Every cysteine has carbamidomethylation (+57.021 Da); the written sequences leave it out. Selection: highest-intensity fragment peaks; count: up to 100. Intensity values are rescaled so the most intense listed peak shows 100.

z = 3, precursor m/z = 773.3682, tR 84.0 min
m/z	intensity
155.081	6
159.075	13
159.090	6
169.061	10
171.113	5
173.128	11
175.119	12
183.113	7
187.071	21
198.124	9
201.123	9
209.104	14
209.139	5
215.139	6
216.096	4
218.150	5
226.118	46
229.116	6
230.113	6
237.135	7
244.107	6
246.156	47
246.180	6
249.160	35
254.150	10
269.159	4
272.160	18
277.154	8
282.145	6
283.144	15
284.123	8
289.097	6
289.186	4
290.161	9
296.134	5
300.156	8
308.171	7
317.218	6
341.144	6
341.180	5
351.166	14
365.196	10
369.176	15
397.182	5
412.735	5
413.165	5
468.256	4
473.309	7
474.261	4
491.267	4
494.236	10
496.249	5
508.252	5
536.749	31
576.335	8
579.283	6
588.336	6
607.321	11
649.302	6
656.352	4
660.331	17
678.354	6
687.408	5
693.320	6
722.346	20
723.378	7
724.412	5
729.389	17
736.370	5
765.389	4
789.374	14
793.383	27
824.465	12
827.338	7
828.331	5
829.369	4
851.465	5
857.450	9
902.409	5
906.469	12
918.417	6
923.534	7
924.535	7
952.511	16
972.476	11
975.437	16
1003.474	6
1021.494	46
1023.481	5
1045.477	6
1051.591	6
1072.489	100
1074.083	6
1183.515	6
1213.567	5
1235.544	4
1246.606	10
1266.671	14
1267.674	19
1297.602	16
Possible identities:
* HAVGELDALDPQPGEEGELDAR [0.99]
Elemental formula: C97H152N28O38 | Monoisotopic mass: 2317.0822 Da | Precursor error: +0.2 ppm | Source protein: DNA repair protein RecN (recN, Q5LU51) | Residues: 192-213
Matched peaks: 155.08 internal PG, 159.08 internal GE-CO, 169.06 internal GE-H2O, 171.11 internal AV, 175.12 y1, 187.07 internal GE, 198.12 internal PQ-CO, 201.12 internal LD-CO, 209.10 b2, 226.12 internal PQ, 229.12 internal LD, 246.16 y2, 282.15 internal GEL-H2O, 284.12 internal PGE, 290.16 b3-H2O, 300.16 internal GEL, 308.17 b3, 341.14 internal DPQ, 365.20 b4, 413.17 internal PGEE, 494.24 b5, 536.75 y10^2, 607.32 b6, 649.30 y12^2, 660.33 y6, 722.35 b7, 765.39 a8, 789.37 y7, 793.38 b8, 906.47 b9, 918.42 y8, 975.44 y9, 1021.49 b10, 1072.49 y10, 1183.52 y11-NH3, 1246.61 b12, 1297.60 y12

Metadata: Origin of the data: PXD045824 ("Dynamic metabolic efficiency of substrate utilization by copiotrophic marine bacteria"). Organisms in this study: Alteromonas macleodii and Ruegeria pomeroyi DSS-3. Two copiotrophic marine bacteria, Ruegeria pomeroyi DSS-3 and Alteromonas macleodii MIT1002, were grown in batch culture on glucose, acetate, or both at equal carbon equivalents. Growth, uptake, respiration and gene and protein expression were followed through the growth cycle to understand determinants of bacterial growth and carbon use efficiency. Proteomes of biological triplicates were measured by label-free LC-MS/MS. Conditions of this sample: strain: DSS-3; material: cells; medium: glucose + acetate. Digestion enzyme: trypsin. Spectrometer: Orbitrap Fusion.